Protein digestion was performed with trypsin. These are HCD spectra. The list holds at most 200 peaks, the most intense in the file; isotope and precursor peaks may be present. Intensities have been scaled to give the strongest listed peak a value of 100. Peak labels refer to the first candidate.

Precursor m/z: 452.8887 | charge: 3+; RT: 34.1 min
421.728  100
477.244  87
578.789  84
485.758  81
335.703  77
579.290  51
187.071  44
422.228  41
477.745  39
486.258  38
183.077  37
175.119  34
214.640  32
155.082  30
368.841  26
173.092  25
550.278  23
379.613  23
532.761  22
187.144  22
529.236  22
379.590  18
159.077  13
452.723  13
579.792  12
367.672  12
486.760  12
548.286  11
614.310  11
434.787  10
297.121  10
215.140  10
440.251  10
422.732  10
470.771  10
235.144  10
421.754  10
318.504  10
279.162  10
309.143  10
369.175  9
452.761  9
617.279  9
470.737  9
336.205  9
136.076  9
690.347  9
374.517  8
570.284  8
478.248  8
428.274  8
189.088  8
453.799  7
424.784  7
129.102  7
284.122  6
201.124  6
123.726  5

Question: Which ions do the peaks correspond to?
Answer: y1 175.12, y3 428.27, y3++ 214.64, y4++ 279.16, y5++ 335.70, y7++ 421.73, y8++ 485.76, y9++ 550.28, y10++ 578.79, y11++ 614.31, y8-NH3++ 477.24, b2-H2O 183.08, a2 173.09, internal GE-CO 159.08, internal GE 187.07, y3++ iso1 215.14, y5++ iso1 336.21, y7++ iso1 422.23, y7++ iso2 422.73, y8-NH3++ iso1 477.75, y8-NH3++ iso2 478.25, y8++ iso1 486.26, y8++ iso2 486.76, y10++ iso1 579.29, y10++ iso2 579.79

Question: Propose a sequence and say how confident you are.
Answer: EAGEQGDIEPRR
Confidence: 99%

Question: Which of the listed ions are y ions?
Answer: y1, y3, y4, y5, y7, y8, y9, y10 and y11.